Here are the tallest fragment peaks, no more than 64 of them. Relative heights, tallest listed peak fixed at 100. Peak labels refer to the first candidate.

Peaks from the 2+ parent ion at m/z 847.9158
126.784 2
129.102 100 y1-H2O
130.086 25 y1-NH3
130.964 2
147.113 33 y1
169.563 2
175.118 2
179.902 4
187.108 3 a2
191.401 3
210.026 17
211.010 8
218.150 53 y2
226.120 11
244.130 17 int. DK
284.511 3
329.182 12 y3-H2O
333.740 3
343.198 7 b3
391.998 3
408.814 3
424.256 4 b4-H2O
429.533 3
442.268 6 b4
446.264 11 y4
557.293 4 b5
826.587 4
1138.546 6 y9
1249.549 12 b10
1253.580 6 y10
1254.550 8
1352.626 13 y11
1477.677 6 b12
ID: VDKVDEERYDVEAK, 0.90
Calculated mass: 1693.8159 Da
Error: +0.7 ppm
Intensity explained: 80%
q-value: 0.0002
Organism: Mus musculus
Precursor neutral mass: 1693.817 Da

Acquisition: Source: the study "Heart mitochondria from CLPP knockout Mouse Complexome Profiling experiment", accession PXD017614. Derived from Mus musculus. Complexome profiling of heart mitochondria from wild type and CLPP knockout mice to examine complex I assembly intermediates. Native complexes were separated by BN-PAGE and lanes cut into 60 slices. The sample: material: heart mitochondria; extract: digitonin, BN-PAGE gel slices. The protease used was trypsin. The measurements were made on Q Exactive. Charge deconvolution was applied to those fragments whose charge was readable.